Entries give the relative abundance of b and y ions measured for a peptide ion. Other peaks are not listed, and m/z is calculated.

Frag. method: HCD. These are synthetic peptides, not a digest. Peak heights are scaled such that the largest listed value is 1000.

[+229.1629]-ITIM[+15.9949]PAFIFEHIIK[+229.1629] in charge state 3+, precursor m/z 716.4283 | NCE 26
343.254; 70 b1
370.255; 420 y4^2
376.276; 300 y1
434.776; 90 y5^2
489.360; 1000 y2
508.311; 160 y6^2
557.386; 30 b3
564.853; 90 y7^2
602.444; 420 y3
638.387; 30 y8^2
704.421; 130 b4
722.432; 80 y10^2
739.503; 320 y4
773.420; 600 b11^2
795.949; 30 y11^2
829.963; 580 b12^2
868.545; 100 y5
886.505; 150 b13^2
903.015; 60 y13^2
1015.614; 90 y6
1019.580; 90 b7
1132.664; 80 b8
1408.775; 80 b10

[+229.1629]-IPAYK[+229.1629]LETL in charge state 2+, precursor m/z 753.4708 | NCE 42
132.102; 20 y1
233.150; 30 y2
343.254; 1000 b1
440.307; 40 b2
511.344; 90 b3
516.336; 70 b5^2
572.878; 30 b6^2
637.400; 40 b7^2
674.407; 60 b4
687.924; 10 b8^2
832.534; 100 y5
995.597; 80 y6
1066.635; 50 y7
1163.687; 330 y8

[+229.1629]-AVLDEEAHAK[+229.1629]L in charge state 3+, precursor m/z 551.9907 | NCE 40
301.207; 200 b1
349.232; 330 y4^2
384.750; 60 y5^2
400.276; 330 b2
489.360; 550 y2
513.360; 210 b3
513.793; 20 y7^2
547.788; 90 b8^2
560.397; 1000 y3
583.306; 40 b9^2
628.387; 700 b4
677.382; 60 y10^2
697.456; 240 y4
757.429; 460 b5
768.493; 70 y5
886.472; 520 b6
897.536; 30 y6
957.509; 390 b7
1026.578; 20 y7

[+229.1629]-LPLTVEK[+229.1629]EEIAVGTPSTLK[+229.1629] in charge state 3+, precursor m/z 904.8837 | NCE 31
343.254; 611 b1
376.276; 139 y1
387.750; 28 y5^2
489.360; 28 y2
553.391; 28 b3
590.407; 28 y3
620.407; 28 b7^2
684.929; 83 b8^2
749.450; 250 b9^2
774.492; 444 y5
805.992; 306 b10^2
841.511; 417 b11^2
875.540; 83 y6
882.550; 56 b6
891.045; 444 b12^2
916.051; 83 y13^2
919.556; 167 b13^2
932.561; 389 y7
970.079; 361 b14^2
980.572; 56 y14^2
1030.106; 28 y15^2
1031.630; 167 y8
1080.630; 56 y16^2
1102.667; 167 y9
1169.188; 28 b18^2
1185.698; 1000 y18^2
1215.751; 83 y10
1344.794; 28 y11

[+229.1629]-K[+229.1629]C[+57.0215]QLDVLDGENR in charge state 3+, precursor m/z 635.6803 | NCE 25
175.119; 106 y1
289.162; 383 y2
374.233; 21 b2^2
438.262; 106 b3^2
475.226; 575 y4
494.804; 128 b4^2
552.318; 511 b5^2
590.253; 43 y5
601.852; 149 b6^2
658.394; 149 b7^2
703.337; 64 y6
715.908; 1000 b8^2
744.418; 64 b9^2
802.405; 234 y7
808.940; 617 b10^2
865.961; 106 b11^2
917.432; 85 y8
1030.516; 43 y9

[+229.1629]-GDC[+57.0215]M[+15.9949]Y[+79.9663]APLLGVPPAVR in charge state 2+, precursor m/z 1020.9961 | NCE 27
175.119; 140 y1
274.187; 40 y2
287.192; 20 b1
402.219; 280 b2
442.277; 30 y4
539.330; 1000 y5
562.249; 30 b3
638.398; 50 y6
695.420; 140 y7
808.504; 80 y8
952.314; 40 b5
1018.641; 130 y10
1023.351; 120 b6
1089.678; 50 y11
1233.488; 50 b8
1346.572; 70 b9
1403.594; 20 b10
1502.662; 340 b11
1639.774; 50 y14
1866.873; 30 b15

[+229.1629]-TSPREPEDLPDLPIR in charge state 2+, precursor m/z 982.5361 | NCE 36
175.119; 200 y1
288.203; 20 y2
331.218; 40 b1
385.256; 100 y3
418.250; 50 b2
498.340; 1000 y4
571.288; 90 b8^2
613.367; 10 y5
627.830; 20 b9^2
671.404; 50 b4
710.420; 50 y6
733.870; 180 b11^2
773.915; 30 y13^2
790.412; 60 b12^2
800.446; 60 b5
817.431; 10 y14^2
823.504; 480 y7
838.938; 30 b13^2
895.480; 30 b14^2
938.531; 40 y8
1026.542; 30 b7
1141.569; 580 b8
1164.626; 120 y10
1254.653; 30 b9
1293.668; 20 y11
1449.770; 40 y12
1466.732; 400 b11
1579.817; 30 b12
1789.953; 10 b14

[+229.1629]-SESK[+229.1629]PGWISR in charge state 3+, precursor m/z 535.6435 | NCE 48
175.119; 1000 y1
262.151; 220 y2
317.202; 260 b1
375.235; 110 y3
445.771; 470 b4^2
446.245; 280 b2
494.297; 30 b5^2
522.808; 430 b6^2
533.277; 160 b3
536.827; 10 y7^2
561.314; 50 y4
580.343; 50 y8^2
615.848; 80 b7^2
618.336; 70 y5
644.864; 20 y9^2
672.390; 10 b8^2
715.389; 410 y6

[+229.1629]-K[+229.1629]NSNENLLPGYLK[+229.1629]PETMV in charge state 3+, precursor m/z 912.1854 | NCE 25
573.319; 74 b6^2
576.270; 74 y5
629.861; 370 b7^2
682.378; 259 y10^2
686.403; 1000 b8^2
933.528; 37 y6
1080.143; 37 b13^2
1363.749; 222 y10
1371.800; 74 b8